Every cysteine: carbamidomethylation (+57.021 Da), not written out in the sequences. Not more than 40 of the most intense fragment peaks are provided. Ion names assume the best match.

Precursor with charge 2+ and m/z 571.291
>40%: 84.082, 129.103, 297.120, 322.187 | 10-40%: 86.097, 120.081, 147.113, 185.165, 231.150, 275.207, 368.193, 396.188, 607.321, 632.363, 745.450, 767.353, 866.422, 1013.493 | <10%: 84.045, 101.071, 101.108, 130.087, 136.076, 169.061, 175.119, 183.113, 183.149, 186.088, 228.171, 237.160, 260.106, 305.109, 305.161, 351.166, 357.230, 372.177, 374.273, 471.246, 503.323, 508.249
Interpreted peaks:
84.08 → imm. K-NH3
101.11 → a1
120.08 → imm. F
175.12 → y1
305.16 → y2-NH3
322.19 → y2
357.23 → b3-H2O
508.25 → y4
607.32 → y5
767.35 → y6
866.42 → y7
1013.49 → y8
Peptide call: KFVCVADFR
Probability: 90%
Lower-ranked matches: n/a
Modifications: only the fixed ones; Elemental formula: C52H80N14O13S; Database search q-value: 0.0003; Taxon: Sordaria macrospora; Neutral mass: 1140.567 Da

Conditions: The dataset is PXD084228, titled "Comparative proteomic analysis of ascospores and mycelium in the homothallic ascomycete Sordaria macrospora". This one is from Sordaria macrospora. Recorded for this sample: genotype: wild type; medium: SWG medium. Protease used: trypsin. These are HCD spectra acquired on Q Exactive HF.